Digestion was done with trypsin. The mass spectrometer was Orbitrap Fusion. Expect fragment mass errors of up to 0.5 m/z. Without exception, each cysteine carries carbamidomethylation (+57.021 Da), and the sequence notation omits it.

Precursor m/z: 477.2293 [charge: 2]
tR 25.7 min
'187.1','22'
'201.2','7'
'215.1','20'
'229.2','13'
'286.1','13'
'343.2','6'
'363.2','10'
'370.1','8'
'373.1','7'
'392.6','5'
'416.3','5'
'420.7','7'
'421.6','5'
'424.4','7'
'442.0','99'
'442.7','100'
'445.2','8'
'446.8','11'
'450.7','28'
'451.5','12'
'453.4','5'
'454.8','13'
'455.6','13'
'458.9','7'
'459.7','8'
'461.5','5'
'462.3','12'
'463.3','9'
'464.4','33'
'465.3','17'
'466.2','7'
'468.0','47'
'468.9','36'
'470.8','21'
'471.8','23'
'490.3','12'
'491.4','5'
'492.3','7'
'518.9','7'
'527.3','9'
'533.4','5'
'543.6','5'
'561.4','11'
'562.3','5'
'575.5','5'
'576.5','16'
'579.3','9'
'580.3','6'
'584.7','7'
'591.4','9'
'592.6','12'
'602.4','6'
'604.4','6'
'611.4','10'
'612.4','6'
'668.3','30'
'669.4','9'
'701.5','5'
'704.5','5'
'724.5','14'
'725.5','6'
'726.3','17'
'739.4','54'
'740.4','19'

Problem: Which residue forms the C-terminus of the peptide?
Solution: Arginine, symbol R.

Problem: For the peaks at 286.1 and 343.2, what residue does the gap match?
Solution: The step is 57.1; glycine (G) has residue mass 57.0 and matches it.

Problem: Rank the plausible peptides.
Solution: DVAGFTMGR (99%)

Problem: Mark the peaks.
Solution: 739.4 = y7, 468.0 = precursor-H2O(2+), 464.4 = y4, 668.3 = y6, 187.1 = a2, 215.1 = b2, 740.4 = y7+i, 286.1 = b3, 490.3 = b5, 462.3 = a5, 611.4 = y5, 363.2 = y3, 669.4 = y6+i, 591.4 = b6, 343.2 = b4, 491.4 = b5+i

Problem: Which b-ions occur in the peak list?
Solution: b2, b3, b4, b5 and b6.

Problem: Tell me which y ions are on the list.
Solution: y3, y4, y5, y6 and y7.

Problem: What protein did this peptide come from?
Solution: DNA polymerase III subunit alpha (B2M23_14060, A0AAC9QVN2), residues 683 to 691; number of other genes with the same peptide: 2.

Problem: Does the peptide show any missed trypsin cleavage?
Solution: The peptide contains none.